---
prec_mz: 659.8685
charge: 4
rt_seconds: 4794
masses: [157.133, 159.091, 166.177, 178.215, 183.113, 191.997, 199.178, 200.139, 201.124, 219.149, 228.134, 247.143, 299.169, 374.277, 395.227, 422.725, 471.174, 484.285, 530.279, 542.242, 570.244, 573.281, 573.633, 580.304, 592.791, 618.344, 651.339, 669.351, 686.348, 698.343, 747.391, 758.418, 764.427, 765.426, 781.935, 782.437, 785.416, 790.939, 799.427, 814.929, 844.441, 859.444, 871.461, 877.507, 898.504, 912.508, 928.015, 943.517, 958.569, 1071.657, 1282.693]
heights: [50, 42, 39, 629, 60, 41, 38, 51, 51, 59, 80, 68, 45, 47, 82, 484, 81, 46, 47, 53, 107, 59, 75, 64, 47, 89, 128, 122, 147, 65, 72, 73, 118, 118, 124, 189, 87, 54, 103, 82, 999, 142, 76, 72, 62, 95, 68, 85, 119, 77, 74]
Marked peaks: y3 (374.277), y5 (618.344), y6 (747.391), y7 (844.441), y7++ (422.725), y8 (943.517), y13++ (814.929), y14++ (871.461), y15++ (928.015), b2 (228.134), b3 (299.169), b7 (669.351), b8 (782.437), b14++ (790.939), b4-NH3 (395.227), b6-H2O (580.304), b7-H2O (651.339), b8-H2O (764.427), b8-NH3 (765.426), b9-H2O (877.507), b14-H2O++ (781.935), a2 (200.139), int PEED (471.174), int PEEDV (570.244)
Putative IDs:
1. QVALADAILINK[GG]TDLVPEEDVKK | 99%
Mods: a diglycine remnant of ubiquitin on K12; Molecular formula: C116H198N30O39; Precursor mass error: +0.6 ppm

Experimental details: Sample species: Homo sapiens. The digest was prepared with trypsin. MS/MS on Orbitrap Fusion Lumos, fragmentation by HCD.